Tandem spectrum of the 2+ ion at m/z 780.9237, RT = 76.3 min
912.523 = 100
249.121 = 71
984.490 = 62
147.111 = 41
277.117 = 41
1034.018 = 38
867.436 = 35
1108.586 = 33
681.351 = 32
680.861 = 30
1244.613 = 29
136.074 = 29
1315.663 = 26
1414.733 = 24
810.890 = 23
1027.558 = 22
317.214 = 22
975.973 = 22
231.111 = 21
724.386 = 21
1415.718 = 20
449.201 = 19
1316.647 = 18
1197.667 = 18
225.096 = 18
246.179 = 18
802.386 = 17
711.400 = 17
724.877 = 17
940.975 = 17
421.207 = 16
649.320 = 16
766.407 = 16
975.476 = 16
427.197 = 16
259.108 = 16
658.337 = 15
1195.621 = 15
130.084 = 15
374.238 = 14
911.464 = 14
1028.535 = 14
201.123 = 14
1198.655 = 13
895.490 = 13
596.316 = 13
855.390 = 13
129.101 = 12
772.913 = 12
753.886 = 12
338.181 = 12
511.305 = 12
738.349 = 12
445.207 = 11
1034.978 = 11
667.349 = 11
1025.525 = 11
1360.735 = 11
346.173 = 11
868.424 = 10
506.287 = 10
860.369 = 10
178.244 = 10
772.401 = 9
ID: LSYGLDPNRIDAVK [near certain]
Mods: none
Monoisotopic mass: 1559.8308 Da
Explained intensity: 41%
Neutral mass: 1559.833 Da
Residues the ladder does not order: P7-D11
Labelled peaks:
y1-H2O 129.10
y1-NH3 130.08
immonium Y 136.07
y1 147.11
b2 201.12
y2 246.18
y3 317.21
b3-H2O 346.17
b4 421.21
internal-YGLD 449.20
internal-PNRID 596.32
b6 649.32
b12^2+ 658.34
internal-PNRIDA 667.35
y12^2+ 680.86
y13^2+ 724.39
prec-NH3^2+ 772.40
y8-NH3 895.49
y8 912.52
y9 1027.56
y11 1197.67
b11 1244.61
b12 1315.66
y12 1360.74
b13 1414.73

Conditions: Experimental condition: organism: Saccharomyces cerevisiae. Protein digestion was performed with trypsin. Fragmentation by HCD.